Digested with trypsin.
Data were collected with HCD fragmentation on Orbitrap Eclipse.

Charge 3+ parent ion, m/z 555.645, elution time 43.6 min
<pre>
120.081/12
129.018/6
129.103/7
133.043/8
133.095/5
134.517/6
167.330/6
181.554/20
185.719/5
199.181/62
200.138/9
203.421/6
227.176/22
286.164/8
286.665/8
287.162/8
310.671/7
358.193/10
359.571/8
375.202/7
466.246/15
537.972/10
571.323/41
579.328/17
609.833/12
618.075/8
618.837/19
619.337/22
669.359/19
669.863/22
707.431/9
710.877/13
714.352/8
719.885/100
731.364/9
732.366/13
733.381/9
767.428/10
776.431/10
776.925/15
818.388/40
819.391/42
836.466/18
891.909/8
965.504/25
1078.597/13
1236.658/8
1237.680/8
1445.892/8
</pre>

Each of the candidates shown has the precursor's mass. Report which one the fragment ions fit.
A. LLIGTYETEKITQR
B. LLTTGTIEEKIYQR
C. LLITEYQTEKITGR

LLTTGTIEEKIYQR, choice B. Matching the b and y ions to the spectrum gives 3 for A, 12 for B and 3 for C.

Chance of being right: 0.99
Annotation: a2 199.18, b2 227.18, y3 466.25, y4 579.33, y10-H2O²⁺ 609.83, y10²⁺ 618.84, y10²⁺+i 619.34, y11²⁺ 669.36, y11²⁺+i 669.86, y5 707.43, y12-H2O²⁺ 710.88, y12²⁺ 719.89, y13-H2O²⁺ 767.43, y13²⁺ 776.43, y6 836.47, y7 965.50, y8 1078.60, y10 1236.66